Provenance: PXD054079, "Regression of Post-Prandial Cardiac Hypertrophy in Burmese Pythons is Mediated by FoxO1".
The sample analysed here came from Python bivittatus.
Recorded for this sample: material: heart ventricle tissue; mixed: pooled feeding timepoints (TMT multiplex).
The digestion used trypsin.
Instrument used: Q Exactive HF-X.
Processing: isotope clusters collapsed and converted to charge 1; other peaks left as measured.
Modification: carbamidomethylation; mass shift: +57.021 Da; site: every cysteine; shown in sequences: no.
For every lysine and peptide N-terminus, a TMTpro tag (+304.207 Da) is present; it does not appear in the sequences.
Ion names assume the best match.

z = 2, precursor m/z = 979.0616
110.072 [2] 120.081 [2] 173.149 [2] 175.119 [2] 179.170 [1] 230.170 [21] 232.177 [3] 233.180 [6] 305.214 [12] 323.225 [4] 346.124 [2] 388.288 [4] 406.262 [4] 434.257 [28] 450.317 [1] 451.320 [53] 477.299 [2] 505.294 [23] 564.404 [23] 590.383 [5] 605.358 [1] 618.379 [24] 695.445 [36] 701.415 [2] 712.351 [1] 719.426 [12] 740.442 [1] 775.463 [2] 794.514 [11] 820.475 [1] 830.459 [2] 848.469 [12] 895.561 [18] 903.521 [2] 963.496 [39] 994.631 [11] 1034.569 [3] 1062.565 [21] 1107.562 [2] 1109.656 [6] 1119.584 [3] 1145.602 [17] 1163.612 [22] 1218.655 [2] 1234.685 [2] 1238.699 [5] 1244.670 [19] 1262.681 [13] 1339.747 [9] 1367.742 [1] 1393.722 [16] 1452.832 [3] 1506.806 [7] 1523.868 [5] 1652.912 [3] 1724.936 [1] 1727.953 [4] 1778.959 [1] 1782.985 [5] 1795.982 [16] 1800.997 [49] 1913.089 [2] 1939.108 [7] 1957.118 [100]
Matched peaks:
ion	m/z
y1 +K	451.32
y2 +I	564.40
y3 +M	695.45
y4 +V	794.51
y5 +T	895.56
y6 +V	994.63
y7 +D	1109.66
y8 +E	1238.70
y9 +T	1339.75
y10 +L	1452.83
y11 +A	1523.87
b1 +E	434.26
b2 +A	505.29
b3 +L	618.38
b4 +T	719.43
b5 +E	848.47
b6 +D	963.50
b7 +V	1062.57
b8 +T	1163.61
b9 +V	1262.68
b10 +M	1393.72
b11 +I	1506.81
b4-H2O	701.42
b5-H2O	830.46
b8-H2O	1145.60
b9-H2O	1244.67
a1	406.26
a2	477.30
a3	590.38
a5	820.48
a7	1034.57
a9	1234.69
parent	1957.12
internal TED	346.12
cleaved tag	305.21
Possible identities:
  EALTEDVTVMIK - 0.99
Mods: only the fixed ones; Molecular formula: C74[13C]14H151N15[15N]4O27S; Theoretical neutral mass: 1956.1099 Da; Intensity explained: 79%; Protein match: Inositol-1-monophosphatase (IMPA1, A0A9F3VZI4); Location: 25-36; Protein's organism: Python bivittatus; Precursor neutral mass: 1956.109 Da